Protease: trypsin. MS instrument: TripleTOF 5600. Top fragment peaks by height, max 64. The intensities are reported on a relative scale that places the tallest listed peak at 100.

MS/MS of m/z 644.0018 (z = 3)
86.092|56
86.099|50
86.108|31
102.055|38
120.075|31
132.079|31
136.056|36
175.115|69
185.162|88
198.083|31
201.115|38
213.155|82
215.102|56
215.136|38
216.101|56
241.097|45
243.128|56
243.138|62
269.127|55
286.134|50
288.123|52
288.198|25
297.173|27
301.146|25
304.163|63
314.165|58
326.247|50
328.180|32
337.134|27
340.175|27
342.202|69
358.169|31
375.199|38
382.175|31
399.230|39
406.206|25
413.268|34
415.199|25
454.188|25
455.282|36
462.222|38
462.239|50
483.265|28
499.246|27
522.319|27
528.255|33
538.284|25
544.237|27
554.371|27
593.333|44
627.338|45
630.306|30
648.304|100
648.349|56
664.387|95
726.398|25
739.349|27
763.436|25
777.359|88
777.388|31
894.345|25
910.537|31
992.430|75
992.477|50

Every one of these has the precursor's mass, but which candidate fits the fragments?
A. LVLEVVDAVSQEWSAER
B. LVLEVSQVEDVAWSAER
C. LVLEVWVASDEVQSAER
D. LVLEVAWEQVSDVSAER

A
Number of matched b and y ions: 8 for A, 6 for B, 6 for C and 5 for D.

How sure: 99%
What each peak is: 304.163 y(2) +ER, 375.199 y(3) +A, 462.239 y(4) +S, 648.304 y(5) +W, 777.359 y(6) +E, 992.430 y(8) +SQ, 326.247 b(3) +LVL, 455.282 b(4) +E, 358.169 y(3)-17, 630.306 y(5)-18, 185.162 a(2), 342.202 int(VLE), 102.055 E immonium